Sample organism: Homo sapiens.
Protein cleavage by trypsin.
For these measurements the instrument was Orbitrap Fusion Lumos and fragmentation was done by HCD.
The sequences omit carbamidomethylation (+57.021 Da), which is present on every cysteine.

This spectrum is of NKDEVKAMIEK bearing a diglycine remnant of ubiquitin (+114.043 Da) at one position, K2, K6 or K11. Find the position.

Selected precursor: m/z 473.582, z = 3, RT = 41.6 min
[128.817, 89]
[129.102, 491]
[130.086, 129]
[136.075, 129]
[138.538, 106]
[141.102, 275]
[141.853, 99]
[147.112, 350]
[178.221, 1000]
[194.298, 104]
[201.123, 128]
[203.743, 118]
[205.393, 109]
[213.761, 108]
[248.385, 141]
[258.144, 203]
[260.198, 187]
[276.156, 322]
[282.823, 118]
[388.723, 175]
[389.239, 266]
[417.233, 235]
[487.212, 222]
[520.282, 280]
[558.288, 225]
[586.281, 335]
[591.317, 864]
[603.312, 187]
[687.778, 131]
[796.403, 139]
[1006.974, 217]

K6 carries the modification: NKDEVK(+114.04)AMIEK. The site that agrees with y6^2+ at 417.233, b4 at 487.212 and b5 at 586.281 is K6 and not K2. The fragment evidence, y1 at 147.112, y2 at 276.156 and y5 at 591.317, agrees with K6 but not with K11.

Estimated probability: 99%
Ions assigned: 129.102 (y1-H2O), 130.086 (y1-NH3), 147.112 (y1), 258.144 (y2-H2O), 276.156 (y2), 389.239 (y3), 417.233 (y6^2+), 487.212 (b4), 520.282 (y4), 558.288 (a5), 586.281 (b5), 591.317 (y5)